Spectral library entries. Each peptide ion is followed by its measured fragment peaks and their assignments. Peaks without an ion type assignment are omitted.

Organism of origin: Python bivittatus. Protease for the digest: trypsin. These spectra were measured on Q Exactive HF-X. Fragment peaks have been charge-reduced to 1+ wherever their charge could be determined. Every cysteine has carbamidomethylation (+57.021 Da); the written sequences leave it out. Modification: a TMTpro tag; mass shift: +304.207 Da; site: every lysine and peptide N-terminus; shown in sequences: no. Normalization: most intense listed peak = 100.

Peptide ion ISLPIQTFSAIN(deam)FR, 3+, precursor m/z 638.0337
120.081 34 F immonium
175.119 8 y1
183.149 14 int. LP-CO
211.144 5 int. LP
305.161 4 y2-NH3
305.214 3 intact tag
322.187 100 y2
339.203 9 int. PIQ
390.303 3 a1
418.298 13 b1
437.214 12 y3
487.320 9 b2-H2O
505.330 26 b2
550.298 7 y4
590.420 9 a3
600.404 19 b3-H2O
618.414 93 b3
621.335 6 y5
708.367 12 y6
715.467 13 b4
800.556 4 a5
828.551 20 b5
855.436 11 y7
956.483 15 y8
1039.648 5 b7-H2O
1067.516 5 y9-NH3
1084.542 8 y9
Probability: 99%

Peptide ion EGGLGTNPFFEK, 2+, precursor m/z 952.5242
305.214 19 intact tag
434.257 23 b1
451.320 34 y1
548.300 12 b3
580.362 25 y2
633.389 8 a4
661.384 19 b4
718.406 10 b5
727.431 22 y3
819.453 13 b6
905.502 7 a7
915.484 7 b7-H2O
933.496 49 b7
971.552 57 y5
1085.596 11 y6
1149.625 7 a9
1177.619 11 b9
1243.665 11 y8
1324.686 7 b10
1453.727 10 b11
1470.791 7 y11
1904.042 100 parent
Probability: 99%

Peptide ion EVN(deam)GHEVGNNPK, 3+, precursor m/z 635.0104
110.072 100 H immonium
305.214 15 intact tag
434.257 13 b1
451.320 32 y1
486.241 32 b6++
533.326 15 b2
548.373 86 y2
648.353 23 b3
662.417 8 y3
705.374 51 b4
814.437 38 a5
833.481 9 y5
842.432 75 b5
1070.544 14 b7
1127.564 7 b8
1241.615 6 b9
Probability: 99%